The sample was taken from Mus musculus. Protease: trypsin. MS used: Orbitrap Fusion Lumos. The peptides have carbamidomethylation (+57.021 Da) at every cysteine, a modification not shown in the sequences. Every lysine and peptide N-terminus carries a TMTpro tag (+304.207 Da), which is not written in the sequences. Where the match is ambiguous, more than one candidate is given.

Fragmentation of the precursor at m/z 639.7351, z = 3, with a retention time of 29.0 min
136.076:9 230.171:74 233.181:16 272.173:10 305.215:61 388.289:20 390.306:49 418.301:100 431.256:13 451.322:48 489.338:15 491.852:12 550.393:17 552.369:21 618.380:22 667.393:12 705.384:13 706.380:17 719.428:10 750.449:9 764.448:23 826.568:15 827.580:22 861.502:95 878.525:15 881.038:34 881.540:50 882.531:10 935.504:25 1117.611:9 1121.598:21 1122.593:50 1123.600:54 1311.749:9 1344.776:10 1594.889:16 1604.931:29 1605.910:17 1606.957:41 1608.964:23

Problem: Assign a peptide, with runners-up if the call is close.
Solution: LAETTDKVK
P(correct): 99%

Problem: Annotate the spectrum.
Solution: 451.32 y1; 550.39 y2; 491.85 y3²⁺; 750.45 y8²⁺; 418.30 b1; 489.34 b2; 618.38 b3; 719.43 b4; 935.50 b6; 390.31 a1; 305.22 tag ion

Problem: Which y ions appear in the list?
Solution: y1, y2, y3 and y8.

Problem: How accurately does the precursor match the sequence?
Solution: That is an error of +3.7 ppm, since the calculated m/z is 639.7327.

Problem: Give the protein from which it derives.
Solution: Tyrosine-protein phosphatase non-receptor type 11 (Ptpn11, P35235), residues 236 to 244.